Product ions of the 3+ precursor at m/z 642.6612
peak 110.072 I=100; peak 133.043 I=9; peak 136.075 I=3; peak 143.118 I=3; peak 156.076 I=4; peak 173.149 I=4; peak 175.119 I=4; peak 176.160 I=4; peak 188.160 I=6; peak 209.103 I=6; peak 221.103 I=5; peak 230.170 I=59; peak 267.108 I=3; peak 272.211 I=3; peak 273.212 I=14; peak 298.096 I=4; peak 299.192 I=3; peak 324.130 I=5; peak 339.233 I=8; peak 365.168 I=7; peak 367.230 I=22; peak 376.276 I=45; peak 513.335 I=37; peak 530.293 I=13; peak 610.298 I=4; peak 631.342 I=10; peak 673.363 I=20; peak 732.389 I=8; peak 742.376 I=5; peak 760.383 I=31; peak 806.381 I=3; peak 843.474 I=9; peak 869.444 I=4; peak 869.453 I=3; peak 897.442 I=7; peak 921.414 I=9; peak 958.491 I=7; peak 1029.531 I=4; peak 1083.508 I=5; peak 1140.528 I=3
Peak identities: 376.28 (y1 +K(+229.16)); 513.34 (y2 +H); 673.36 (y3 +C(+57.02)); 843.47 (y5 +GL); 958.49 (y6 +D); 1029.53 (y7 +A); 367.23 (b1 +(+229.16)-H); 530.29 (b2 +Y); 631.34 (b3 +T); 760.38 (b4 +E); 897.44 (b5 +H); 1083.51 (b7 +AD); 1140.53 (b8 +G); 742.38 (b4-H2O); 339.23 (a1); 732.39 (a4); 869.44 (a5); 209.10 (int. HA); 267.11 (int. EH); 298.10 (int. C(+57.02)H); 324.13 (int. HAD); 110.07 (imm H); 133.04 (imm C(cam)); 136.08 (imm Y); 230.17 (intact tag)
Sequence: (+229.16)-HYTEHADGLC(+57.02)HK(+229.16) (prob. 99%)
Modifications: a TMT 6/10/11-plex tag on the N-terminus, carbamidomethylation on C10 and a TMT 6/10/11-plex tag on K12
Chemical formula: C78[13C]8H130N22[15N]2O24S
Monoisotopic mass: 1924.9620 Da
Mass error: -0.1 ppm
Intensity explained: 84%
Precursor neutral mass: 1924.962 Da
Order not fixed by the main ion series: none

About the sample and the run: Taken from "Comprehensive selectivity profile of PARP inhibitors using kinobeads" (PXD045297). This one is from Homo sapiens. Digestion protease: trypsin.